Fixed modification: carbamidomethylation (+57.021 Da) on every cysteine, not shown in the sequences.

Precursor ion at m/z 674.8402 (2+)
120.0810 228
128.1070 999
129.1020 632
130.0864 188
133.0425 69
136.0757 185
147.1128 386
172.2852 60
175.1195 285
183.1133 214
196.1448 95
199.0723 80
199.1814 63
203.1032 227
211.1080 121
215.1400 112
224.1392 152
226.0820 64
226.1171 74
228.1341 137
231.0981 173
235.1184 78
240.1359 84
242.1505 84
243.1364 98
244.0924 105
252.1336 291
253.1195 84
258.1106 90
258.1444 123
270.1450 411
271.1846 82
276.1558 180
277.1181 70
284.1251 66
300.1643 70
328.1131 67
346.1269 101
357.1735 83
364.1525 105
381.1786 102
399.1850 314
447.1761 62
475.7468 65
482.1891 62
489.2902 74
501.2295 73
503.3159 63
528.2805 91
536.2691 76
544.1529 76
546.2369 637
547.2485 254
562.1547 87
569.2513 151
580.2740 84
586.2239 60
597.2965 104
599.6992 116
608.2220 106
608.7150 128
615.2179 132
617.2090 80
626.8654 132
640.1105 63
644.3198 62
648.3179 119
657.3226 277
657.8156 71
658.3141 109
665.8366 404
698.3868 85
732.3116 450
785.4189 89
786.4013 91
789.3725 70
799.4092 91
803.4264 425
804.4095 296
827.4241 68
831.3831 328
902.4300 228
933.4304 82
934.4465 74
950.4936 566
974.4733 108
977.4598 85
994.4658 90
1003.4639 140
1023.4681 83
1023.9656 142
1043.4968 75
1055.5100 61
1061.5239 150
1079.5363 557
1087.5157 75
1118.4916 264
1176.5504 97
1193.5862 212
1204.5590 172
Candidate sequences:
1) (+42.01)-LNEFEGNKVEK, probability 0.65
Fragment matches:
mz,ion
147.1128,y(1)
276.1558,y(2)
503.3159,y(4)
803.4264,y(7)
950.4936,y(8)
475.7468,y(8)^2
1079.5363,y(9)
1193.5862,y(10)
597.2965,y(10)^2
270.1450,b(2)
399.1850,b(3)
732.3116,b(6)
974.4733,b(8)
129.1020,y(1)-18
130.0864,y(1)-17
258.1444,y(2)-18
785.4189,y(7)-18
786.4013,y(7)-17
1061.5239,y(9)-18
1176.5504,y(10)-17
252.1336,b(2)-18
253.1195,b(2)-17
381.1786,b(3)-18
1055.5100,b(9)-18
128.1070,a(1)
242.1505,a(2)
665.8366,prec-18^2
226.0820,internal NE-18
244.0924,internal NE
277.1181,internal EF
300.1643,internal GNK
120.0810,imm. F

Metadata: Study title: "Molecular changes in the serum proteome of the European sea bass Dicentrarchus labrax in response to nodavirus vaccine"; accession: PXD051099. Origin (species): Dicentrarchus labrax. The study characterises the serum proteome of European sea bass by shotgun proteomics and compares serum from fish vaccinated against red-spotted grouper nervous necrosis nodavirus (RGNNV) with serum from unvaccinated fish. Proteolysis: trypsin. Mass spectrometer: Orbitrap Exploris 480.